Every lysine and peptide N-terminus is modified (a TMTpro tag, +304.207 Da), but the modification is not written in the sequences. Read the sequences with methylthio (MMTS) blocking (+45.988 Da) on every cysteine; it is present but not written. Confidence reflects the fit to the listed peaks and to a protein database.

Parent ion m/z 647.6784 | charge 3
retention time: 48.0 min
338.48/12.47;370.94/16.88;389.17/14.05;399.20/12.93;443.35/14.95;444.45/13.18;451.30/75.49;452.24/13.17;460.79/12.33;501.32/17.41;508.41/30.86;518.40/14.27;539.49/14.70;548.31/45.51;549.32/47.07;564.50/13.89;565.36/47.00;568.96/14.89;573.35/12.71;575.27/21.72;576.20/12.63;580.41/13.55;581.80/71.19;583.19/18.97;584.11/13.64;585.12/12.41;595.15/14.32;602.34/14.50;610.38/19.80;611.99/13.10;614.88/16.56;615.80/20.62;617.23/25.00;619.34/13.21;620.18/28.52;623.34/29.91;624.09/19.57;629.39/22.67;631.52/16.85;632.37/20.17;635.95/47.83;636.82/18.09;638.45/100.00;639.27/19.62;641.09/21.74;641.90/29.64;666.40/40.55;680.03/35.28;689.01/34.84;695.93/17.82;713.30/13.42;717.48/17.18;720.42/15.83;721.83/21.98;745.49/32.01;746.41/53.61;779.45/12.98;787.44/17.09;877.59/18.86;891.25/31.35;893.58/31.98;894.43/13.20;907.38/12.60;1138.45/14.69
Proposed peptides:
- HM[Oxidation]DITEDLTNK (0.90)
Calculated monoisotopic mass: 1940.0170 Da; Cleavages seen: 5 of 10; Organism: Homo sapiens; Order not fixed by the main ion series: H1-D3, I4-D7
Peak identities:
338.48/12.47 ?;370.94/16.88 ?;389.17/14.05 ?;399.20/12.93 ?;443.35/14.95 ?;444.45/13.18 ?;451.30/75.49 y1;452.24/13.17 y1 iso1;460.79/12.33 ?;501.32/17.41 ?;508.41/30.86 ?;518.40/14.27 ?;539.49/14.70 ?;548.31/45.51 ?;549.32/47.07 ?;564.50/13.89 ?;565.36/47.00 y2;568.96/14.89 ?;573.35/12.71 ?;575.27/21.72 ?;576.20/12.63 ?;580.41/13.55 ?;581.80/71.19 b7++;583.19/18.97 ?;584.11/13.64 ?;585.12/12.41 ?;595.15/14.32 ?;602.34/14.50 ?;610.38/19.80 ?;611.99/13.10 ?;614.88/16.56 ?;615.80/20.62 ?;617.23/25.00 ?;619.34/13.21 y8++;620.18/28.52 ?;623.34/29.91 ?;624.09/19.57 ?;629.39/22.67 ?;631.52/16.85 ?;632.37/20.17 ?;635.95/47.83 ?;636.82/18.09 ?;638.45/100.00 b8++;639.27/19.62 ?;641.09/21.74 ?;641.90/29.64 precursor-H2O+++;666.40/40.55 y3;680.03/35.28 b9-H2O++;689.01/34.84 b9++;695.93/17.82 ?;713.30/13.42 ?;717.48/17.18 ?;720.42/15.83 ?;721.83/21.98 ?;745.49/32.01 ?;746.41/53.61 ?;779.45/12.98 y4;787.44/17.09 ?;877.59/18.86 ?;891.25/31.35 ?;893.58/31.98 ?;894.43/13.20 ?;907.38/12.60 ?;1138.45/14.69 ?

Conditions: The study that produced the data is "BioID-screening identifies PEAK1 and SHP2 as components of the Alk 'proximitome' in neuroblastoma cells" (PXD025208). Derived from Homo sapiens. Sample details: strain: neuroblastoma cell line expressing inducible ALK-BirA*; material: cells; extract: streptavidin pull-down of biotinylated proteins. Cleavage enzyme: trypsin. Instrument: Orbitrap Fusion Lumos (fragmentation by CID). Fragment tolerance: 0.5 m/z.